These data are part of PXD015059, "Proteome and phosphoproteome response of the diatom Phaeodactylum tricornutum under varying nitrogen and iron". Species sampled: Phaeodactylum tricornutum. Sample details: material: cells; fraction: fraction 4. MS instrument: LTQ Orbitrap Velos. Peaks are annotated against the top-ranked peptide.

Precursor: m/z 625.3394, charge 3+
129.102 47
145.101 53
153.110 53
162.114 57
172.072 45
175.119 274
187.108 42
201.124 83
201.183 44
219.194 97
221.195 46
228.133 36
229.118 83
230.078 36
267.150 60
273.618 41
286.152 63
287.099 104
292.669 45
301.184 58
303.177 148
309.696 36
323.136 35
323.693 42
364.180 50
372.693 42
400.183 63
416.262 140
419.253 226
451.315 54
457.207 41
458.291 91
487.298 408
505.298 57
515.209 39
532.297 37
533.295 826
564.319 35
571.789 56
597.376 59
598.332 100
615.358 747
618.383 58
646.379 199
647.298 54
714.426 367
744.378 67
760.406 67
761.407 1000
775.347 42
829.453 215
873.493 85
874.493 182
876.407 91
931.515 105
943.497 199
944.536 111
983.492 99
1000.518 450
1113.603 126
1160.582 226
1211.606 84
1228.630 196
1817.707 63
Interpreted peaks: 175.119 [y1 +R]; 303.177 [y2 +Q]; 416.262 [y3 +L]; 487.298 [y4 +A]; 615.358 [y5 +Q]; 714.426 [y6 +V]; 829.453 [y7 +D]; 943.497 [y8 +N]; 1000.518 [y9 +G]; 1113.603 [y10 +L]; 1228.630 [y11 +D]; 419.253 [b1 +[iTRAQ8plex]-N]; 533.295 [b2 +N]; 646.379 [b3 +I]; 761.407 [b4 +D]; 874.493 [b5 +L]; 931.515 [b6 +G]; 1160.582 [b8 +ND]; 286.152 [y2-NH3]; 598.332 [y5-NH3]; 983.492 [y9-NH3]; 1211.606 [y11-NH3]; 744.378 [b4-NH3]; 618.383 [a3]; 172.072 [GN internal]; 201.124 [ID-CO internal]; 228.133 [NI internal]; 229.118 [ID internal]; 230.078 [ND internal]; 287.099 [GND internal]; 400.183 [DLGN internal]; 457.207 [NDVQ internal]
Potential peptides:
1. [iTRAQ8plex]-NNIDLGNDVQALQR | 0.99
PTMs: an iTRAQ 8-plex tag on the N-terminus
Theoretical neutral mass: 1872.9960 Da
Explained intensity: 80%
Observed mass: 1872.996 Da
Residues the ladder does not order: none